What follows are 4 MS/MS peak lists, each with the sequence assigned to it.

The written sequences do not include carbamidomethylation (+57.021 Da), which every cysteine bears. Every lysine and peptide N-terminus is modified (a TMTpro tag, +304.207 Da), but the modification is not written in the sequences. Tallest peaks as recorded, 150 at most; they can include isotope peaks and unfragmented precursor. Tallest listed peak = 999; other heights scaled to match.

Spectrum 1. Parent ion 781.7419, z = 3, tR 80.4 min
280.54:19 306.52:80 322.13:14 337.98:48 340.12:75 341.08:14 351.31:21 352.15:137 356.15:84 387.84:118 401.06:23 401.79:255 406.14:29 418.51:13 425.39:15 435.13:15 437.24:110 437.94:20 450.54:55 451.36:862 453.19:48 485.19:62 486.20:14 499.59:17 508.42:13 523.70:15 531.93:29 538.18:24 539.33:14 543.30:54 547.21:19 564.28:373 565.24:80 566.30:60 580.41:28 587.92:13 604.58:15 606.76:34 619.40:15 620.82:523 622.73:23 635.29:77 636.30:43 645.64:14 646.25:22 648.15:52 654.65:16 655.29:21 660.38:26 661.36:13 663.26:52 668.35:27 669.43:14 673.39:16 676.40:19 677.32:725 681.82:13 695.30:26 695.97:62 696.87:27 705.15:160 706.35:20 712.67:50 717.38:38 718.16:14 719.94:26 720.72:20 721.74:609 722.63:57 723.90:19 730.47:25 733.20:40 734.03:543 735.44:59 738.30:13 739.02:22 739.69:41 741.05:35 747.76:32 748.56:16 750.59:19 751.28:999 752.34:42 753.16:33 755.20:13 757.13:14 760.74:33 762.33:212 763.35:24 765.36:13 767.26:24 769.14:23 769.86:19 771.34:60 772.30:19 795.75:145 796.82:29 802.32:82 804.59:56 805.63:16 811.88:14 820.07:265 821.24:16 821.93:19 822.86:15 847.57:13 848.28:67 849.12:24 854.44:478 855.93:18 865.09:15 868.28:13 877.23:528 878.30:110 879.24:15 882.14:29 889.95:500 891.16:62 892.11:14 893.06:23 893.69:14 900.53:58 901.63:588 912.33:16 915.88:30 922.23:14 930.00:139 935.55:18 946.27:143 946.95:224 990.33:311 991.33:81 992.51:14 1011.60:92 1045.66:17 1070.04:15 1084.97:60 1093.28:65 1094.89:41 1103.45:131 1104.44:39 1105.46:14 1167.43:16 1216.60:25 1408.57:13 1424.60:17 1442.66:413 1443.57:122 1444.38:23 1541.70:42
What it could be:
* THCVVPELIIGN[Deamidated]GYYFR (0.95)
Annotated peaks: 485.19 = y3+ | 648.15 = y4+ | 705.15 = y5+ | 877.23 = y7+ | 990.33 = y8+ | 1103.45 = y9+ | 1216.60 = y10+ | 1442.66 = y12+ | 721.74 = y12++ | 1541.70 = y13+ | 771.34 = y13++ | 406.14 = b1+ | 352.15 = b3++ | 802.32 = b4+ | 401.79 = b4++ | 451.36 = b5++ | 564.28 = b7++ | 620.82 = b8++ | 677.32 = b9++ | 734.03 = b10++ | 930.00 = b14++ | 1011.60 = b15++ | 1084.97 = b16++ | 762.33 = b11++ or y13-H2O++ | 486.20 = y3+ iso1 | 878.30 = y7+ iso1 | 991.33 = y8+ iso1 | 1104.44 = y9+ iso1 | 1443.57 = y12+ iso1

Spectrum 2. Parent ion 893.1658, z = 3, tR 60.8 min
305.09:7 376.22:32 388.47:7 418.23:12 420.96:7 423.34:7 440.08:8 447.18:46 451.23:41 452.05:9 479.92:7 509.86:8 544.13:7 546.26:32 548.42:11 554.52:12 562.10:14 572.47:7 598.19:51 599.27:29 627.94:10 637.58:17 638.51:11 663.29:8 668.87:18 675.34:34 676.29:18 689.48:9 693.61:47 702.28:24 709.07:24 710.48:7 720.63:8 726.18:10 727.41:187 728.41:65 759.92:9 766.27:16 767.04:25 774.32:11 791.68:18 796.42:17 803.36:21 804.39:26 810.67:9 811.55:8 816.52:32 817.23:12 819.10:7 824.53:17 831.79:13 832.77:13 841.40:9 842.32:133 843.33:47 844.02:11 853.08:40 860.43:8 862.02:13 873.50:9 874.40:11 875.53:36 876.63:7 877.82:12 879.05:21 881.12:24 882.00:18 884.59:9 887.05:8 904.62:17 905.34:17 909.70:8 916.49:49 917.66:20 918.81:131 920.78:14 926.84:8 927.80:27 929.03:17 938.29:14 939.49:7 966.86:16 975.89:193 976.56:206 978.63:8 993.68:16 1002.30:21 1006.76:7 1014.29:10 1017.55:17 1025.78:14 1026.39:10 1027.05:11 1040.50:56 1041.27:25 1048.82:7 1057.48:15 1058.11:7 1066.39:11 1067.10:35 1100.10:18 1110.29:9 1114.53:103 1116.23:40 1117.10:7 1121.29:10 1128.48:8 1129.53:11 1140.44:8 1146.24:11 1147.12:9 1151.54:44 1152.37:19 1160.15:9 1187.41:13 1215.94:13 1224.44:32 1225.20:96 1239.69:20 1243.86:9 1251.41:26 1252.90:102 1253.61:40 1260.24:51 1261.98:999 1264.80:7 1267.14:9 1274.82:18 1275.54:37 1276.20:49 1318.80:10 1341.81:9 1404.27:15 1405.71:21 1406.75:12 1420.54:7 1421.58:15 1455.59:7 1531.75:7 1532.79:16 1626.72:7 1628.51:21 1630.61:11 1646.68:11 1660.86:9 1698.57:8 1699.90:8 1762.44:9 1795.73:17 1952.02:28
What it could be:
* AAVEQLTEEQKN[Deamidated]EFK (0.98)
Annotated peaks: 451.23 = y1+ | 598.19 = y2+ | 727.41 = y3+ | 842.32 = y4+ | 1116.23 = y13++ | 1151.54 = y14++ | 376.22 = b1+ | 447.18 = b2+ | 546.26 = b3+ | 675.34 = b4+ | 803.36 = b5+ | 916.49 = b6+ | 1275.54 = b9+ | 918.81 = b11++ | 975.89 = b12++ | 1040.50 = b13++ | 1114.53 = b14++ | 452.05 = y1+ iso1 | 676.29 = b4+ iso1 | 728.41 = y3+ iso1 | 843.33 = y4+ iso1 | 917.66 = b6+ iso1

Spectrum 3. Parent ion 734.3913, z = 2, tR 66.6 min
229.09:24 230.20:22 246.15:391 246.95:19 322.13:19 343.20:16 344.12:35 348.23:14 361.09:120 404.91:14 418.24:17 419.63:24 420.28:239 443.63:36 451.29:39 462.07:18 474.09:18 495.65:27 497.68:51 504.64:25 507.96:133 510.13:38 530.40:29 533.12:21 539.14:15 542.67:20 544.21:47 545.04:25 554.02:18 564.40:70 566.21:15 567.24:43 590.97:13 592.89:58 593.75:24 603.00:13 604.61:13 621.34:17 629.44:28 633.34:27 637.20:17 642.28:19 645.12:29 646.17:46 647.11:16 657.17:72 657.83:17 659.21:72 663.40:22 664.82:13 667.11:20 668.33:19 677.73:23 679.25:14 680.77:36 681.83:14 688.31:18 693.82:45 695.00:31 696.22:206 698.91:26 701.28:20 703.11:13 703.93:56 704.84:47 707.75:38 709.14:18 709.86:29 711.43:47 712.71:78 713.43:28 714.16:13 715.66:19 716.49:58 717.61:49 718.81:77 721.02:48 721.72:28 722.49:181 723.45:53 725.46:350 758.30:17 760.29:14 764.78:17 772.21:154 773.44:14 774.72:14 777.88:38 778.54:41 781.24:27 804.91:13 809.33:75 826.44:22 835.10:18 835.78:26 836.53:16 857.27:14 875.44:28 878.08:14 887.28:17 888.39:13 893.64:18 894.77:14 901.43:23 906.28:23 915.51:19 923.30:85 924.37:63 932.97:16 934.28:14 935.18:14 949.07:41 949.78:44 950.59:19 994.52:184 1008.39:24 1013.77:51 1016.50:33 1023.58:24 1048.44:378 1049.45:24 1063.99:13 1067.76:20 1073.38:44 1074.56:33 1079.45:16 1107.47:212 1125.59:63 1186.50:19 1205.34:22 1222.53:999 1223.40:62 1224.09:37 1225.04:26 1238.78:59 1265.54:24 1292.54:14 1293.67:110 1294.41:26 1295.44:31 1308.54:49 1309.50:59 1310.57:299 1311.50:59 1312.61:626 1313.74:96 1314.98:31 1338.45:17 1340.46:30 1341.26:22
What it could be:
* DFELNALN[Deamidated]AR (0.99)
Annotated peaks: 246.15 = y2+ | 361.09 = y3+ | 659.21 = y6+ | 772.21 = y7+ | 901.43 = y8+ | 1048.44 = y9+ | 420.28 = b1+ | 567.24 = b2+ | 696.22 = b3+ | 809.33 = b4+ | 923.30 = b5+ | 994.52 = b6+ | 1107.47 = b7+ | 1222.53 = b8+ | 1293.67 = b9+ | 344.12 = y3-NH3+ | 906.28 = b5-NH3+ | 1265.54 = a9+ | 725.46 = precursor-H2O++ | 924.37 = b5+ iso1 | 1049.45 = y9+ iso1 | 1223.40 = b8+ iso1

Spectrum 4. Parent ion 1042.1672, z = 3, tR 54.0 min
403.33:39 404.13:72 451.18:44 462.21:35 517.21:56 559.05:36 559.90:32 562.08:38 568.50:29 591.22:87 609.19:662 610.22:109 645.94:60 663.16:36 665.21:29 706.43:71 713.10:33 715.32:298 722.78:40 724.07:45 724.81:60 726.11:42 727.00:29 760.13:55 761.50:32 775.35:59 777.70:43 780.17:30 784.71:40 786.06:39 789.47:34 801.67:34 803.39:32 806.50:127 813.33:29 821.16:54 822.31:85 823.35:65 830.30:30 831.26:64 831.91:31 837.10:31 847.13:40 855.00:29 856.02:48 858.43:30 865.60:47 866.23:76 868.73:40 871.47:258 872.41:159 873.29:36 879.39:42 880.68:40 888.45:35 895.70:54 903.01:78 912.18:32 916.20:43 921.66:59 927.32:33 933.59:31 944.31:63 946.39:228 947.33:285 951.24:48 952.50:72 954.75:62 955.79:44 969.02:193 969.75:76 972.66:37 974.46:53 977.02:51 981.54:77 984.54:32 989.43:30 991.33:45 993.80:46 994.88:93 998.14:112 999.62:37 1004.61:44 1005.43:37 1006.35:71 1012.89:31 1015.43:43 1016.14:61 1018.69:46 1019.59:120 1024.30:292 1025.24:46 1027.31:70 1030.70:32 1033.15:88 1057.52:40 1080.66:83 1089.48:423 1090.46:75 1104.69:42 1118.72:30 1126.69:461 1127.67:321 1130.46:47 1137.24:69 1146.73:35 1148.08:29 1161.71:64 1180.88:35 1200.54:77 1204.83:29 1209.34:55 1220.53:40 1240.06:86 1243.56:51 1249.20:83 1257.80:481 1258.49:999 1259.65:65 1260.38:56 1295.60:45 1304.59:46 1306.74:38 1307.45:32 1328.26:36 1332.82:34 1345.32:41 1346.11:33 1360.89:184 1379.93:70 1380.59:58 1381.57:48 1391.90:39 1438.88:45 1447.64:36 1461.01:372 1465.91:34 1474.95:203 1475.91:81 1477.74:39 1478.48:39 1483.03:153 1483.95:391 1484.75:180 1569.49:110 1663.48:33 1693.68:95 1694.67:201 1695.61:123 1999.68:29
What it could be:
* VIENADGSEEETDTRDADFN[Deamidated]GTK isolated at M+2 (0.90)
Annotated peaks: 451.18 = y1+ | 609.19 = y3+ | 871.47 = y5+ | 1057.52 = y7+ | 715.32 = y10++ | 952.50 = y14++ | 1089.48 = y17++ | 404.13 = b1+ | 517.21 = b2+ | 831.26 = b5+ | 946.39 = b6+ | 1477.74 = b11+ | 1693.68 = b13+ | 1033.15 = b16++ | 1126.69 = b18++ | 1257.80 = b20++ | 591.22 = y3-H2O+ | 1024.30 = b16-H2O++ | 610.22 = y3+ iso1 | 872.41 = y5+ iso1

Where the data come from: Sample species: Homo sapiens. The peptides come from proteins digested with trypsin. Fragment spectra were generated by CID and measured on Orbitrap Fusion Lumos. Fragment tolerance: 0.5 m/z.